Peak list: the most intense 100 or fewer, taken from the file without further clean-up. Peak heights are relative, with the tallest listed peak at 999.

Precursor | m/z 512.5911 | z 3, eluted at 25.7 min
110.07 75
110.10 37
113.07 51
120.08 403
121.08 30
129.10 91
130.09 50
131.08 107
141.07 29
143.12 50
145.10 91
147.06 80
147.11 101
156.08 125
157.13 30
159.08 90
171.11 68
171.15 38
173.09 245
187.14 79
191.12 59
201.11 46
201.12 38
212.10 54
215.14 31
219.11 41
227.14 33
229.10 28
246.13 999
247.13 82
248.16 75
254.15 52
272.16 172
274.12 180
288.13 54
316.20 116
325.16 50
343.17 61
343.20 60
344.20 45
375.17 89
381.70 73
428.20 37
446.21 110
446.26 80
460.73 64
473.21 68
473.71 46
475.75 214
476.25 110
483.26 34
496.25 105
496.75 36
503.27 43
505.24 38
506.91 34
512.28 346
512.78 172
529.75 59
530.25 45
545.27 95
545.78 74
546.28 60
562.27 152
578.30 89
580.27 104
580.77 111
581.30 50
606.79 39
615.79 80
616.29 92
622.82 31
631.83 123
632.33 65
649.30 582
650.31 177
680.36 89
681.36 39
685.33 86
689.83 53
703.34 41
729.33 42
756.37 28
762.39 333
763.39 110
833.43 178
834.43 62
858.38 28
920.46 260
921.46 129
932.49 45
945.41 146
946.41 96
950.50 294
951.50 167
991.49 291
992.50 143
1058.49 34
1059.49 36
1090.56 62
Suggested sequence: [+43.0058]-MVTAVASALSSRYH
Certainty: 99%
PTMs: carbamylation on the N-terminus
Precursor mass error: -3.1 ppm
Cleavages seen: 10 of 13
Source protein: Hemoglobin subunit gamma-1 (HBG1, P69891)
Location: 134-147
Residues whose order the peaks leave open: M1-V2, S11-Y13
Ions assigned: 156.08 y1, 562.27 y4, 649.30 y5, 325.16 y5^2+, 762.39 y6, 381.70 y6^2+, 833.43 y7, 920.46 y8, 460.73 y8^2+, 991.49 y9, 496.25 y9^2+, 1090.56 y10, 545.78 y10^2+, 581.30 y11^2+, 631.83 y12^2+, 274.12 b2, 375.17 b3, 446.21 b4, 545.27 b5, 703.34 b7, 622.82 y12-H2O^2+, 428.20 b4-H2O, 685.33 b7-H2O, 756.37 b8-H2O, 147.06 a1, 246.13 a2, 131.08 AS-CO internal, 141.07 AS-H2O internal, 143.12 AV-CO internal, 145.10 TA-CO internal, 159.08 AS internal, 171.11 AV internal, 173.09 TA internal, 201.12 VT internal, 254.15 VTA-H2O internal, 272.16 VTA internal, 343.20 TAVA internal, 110.07 imm(H), 247.13 a2 isotope, 496.75 y9^2+ isotope, 546.28 y10^2+ isotope, 632.33 y12^2+ isotope, 650.31 y5 isotope, 763.39 y6 isotope, 834.43 y7 isotope, 921.46 y8 isotope, 992.50 y9 isotope

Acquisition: Species of origin: Homo sapiens. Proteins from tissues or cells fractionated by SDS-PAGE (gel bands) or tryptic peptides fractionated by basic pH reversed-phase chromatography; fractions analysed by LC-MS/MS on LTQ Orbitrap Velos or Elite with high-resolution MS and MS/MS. Sample details: clinical group: histologically normal; time: fetal; material: placenta; extract: SDS-PAGE gel protein fractionation; method: gel fractionation, LTQ Orbitrap Velos; fraction: 26. Fragmentation = HCD.